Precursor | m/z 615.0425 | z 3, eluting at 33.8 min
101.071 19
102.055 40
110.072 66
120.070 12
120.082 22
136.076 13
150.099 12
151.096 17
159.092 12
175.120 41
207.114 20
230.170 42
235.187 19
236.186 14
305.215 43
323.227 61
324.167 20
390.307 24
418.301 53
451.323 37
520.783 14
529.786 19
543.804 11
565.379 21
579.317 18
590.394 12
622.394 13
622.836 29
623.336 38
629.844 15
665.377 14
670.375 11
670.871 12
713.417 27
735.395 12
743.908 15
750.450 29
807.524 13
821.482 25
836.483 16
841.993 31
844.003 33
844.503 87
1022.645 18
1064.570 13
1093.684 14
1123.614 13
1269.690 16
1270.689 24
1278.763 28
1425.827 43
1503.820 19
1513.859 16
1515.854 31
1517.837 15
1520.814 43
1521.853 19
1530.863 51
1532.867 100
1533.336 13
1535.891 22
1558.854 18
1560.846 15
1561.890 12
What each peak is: imm(Q) 101.071 | imm(F) 120.082 | y1+ 175.120 | whole tag 305.215 | a1+ 390.307 | b1+ 418.301 | b2+ 565.379 | y2-NH3+ 590.394 | b3+ 622.394 | y10++ 713.417 | b4+ 750.450 | b5+ 821.482 | y6+ 1022.645 | y7+ 1093.684 | b8+ 1123.614 | y9+ 1278.763 | y10+ 1425.827
Proposed sequence: (tmtpro)-IFGQANTSLK(tmtpro)R
Reliability: 99%
Modified residues: a TMTpro tag on the N-terminus and a TMTpro tag on K10
Calculated mass: 1842.0973 Da
Mass error: +4.6 ppm
Explained intensity: 27%
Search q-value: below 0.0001
Taxon: Mus musculus
Measured neutral mass: 1842.106 Da
Order taken from the database: N6-S8, L9-K10

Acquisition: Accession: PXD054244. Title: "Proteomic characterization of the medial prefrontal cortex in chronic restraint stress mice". This sample is of Mus musculus origin. Sample conditions: material: medial prefrontal cortex. The peptides result from digestion with trypsin. The measurements were made on Orbitrap Fusion Lumos.